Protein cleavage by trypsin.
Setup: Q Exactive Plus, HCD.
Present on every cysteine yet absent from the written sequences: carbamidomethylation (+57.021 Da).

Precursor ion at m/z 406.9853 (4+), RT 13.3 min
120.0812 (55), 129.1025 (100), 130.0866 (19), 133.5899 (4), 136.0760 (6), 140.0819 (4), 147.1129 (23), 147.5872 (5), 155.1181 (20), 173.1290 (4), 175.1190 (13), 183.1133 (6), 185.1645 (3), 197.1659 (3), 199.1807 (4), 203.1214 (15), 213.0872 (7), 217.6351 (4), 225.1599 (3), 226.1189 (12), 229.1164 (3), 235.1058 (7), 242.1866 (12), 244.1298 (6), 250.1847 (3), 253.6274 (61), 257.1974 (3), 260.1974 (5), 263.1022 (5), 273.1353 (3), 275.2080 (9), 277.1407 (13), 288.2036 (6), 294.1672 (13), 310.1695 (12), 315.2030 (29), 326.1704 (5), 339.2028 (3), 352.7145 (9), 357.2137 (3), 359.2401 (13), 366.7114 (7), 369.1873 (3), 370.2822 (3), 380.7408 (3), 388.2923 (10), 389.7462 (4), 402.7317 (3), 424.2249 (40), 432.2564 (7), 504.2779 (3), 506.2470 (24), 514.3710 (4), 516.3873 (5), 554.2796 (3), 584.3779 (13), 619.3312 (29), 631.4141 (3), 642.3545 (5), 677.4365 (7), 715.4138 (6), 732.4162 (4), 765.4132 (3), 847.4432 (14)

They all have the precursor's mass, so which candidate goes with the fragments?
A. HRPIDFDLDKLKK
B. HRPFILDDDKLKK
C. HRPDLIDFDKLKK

Option C. The b and y ion matches total 9 for A, 8 for B and 16 for C.

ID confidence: 99%
Interpreted peaks: imm(F) (120.0812), y1-H2O (129.1025), y1-NH3 (130.0866), y1 (147.1129), b2(2+) (147.5872), int. PD (213.0872), int. DL (229.1164), int. DF-CO (235.1058), int. KL (242.1866), int. DK (244.1298), y4-NH3(2+) (250.1847), b4(2+) (253.6274), y2-H2O (257.1974), int. DF (263.1022), y2 (275.2080), b2-NH3 (277.1407), b2 (294.1672), b5(2+) (310.1695), int. PDL (326.1704), int. DKL (357.2137), b6(2+) (366.7114), int. RPD (369.1873), y3-H2O (370.2822), y6-H2O(2+) (380.7408), y3 (388.2923), y6(2+) (389.7462), precursor-NH3(4+) (402.7317), b7(2+) (424.2249), b4 (506.2470), y4 (516.3873), int. PDLID (554.2796), b5 (619.3312), y5 (631.4141), b6 (732.4162), b7 (847.4432)